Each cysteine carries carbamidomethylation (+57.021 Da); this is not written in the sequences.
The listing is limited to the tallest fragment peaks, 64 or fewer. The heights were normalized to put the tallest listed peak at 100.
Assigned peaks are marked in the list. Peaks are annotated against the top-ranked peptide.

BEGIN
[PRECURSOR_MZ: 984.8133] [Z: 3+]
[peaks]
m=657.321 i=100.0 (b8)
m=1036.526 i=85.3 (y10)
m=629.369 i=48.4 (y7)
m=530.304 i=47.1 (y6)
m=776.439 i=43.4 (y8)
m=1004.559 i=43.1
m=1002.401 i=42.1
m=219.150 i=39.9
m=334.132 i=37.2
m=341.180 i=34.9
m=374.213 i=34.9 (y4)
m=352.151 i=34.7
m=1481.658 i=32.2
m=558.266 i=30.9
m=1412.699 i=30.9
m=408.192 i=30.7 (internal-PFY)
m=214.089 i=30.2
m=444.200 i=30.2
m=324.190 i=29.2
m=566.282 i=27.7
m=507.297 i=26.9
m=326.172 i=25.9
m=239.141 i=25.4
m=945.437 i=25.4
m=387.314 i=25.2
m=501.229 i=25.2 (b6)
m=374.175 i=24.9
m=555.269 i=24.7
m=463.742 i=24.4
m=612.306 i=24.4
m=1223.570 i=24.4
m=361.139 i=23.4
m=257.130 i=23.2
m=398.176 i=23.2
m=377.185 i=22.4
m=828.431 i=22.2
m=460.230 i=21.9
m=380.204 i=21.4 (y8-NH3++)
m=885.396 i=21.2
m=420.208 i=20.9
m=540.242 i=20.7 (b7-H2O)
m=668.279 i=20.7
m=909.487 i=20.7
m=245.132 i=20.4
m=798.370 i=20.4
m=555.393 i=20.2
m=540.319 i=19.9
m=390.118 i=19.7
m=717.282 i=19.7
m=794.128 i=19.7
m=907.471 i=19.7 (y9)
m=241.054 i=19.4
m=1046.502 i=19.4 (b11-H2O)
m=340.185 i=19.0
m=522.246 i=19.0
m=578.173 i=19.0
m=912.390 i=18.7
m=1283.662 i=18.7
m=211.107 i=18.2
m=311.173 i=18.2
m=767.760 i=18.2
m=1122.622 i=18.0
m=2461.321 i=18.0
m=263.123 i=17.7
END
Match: ATAGEAGVPFYFVSGSEFVEMFVGVGAAR
Reliability: probable
Could also be: none close
Monoisotopic mass: 2951.4164 Da; Precursor error: +0.6 ppm; Backbone bonds with an ion: 8 of 28; Protein match: Mitochondrial inner membrane m-AAA protease component YTA12 (YTA12, P40341); Location: 400-428; Organism: Saccharomyces cerevisiae

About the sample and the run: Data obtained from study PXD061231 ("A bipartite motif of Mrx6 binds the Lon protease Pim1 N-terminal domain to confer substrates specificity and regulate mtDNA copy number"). The sample derives from Saccharomyces cerevisiae. The sample: material: mitochondria. Protease: trypsin. MS/MS acquired on impact II. The peak lists were processed by MaxQuant, which moves fragments of known charge to their 1+ m/z.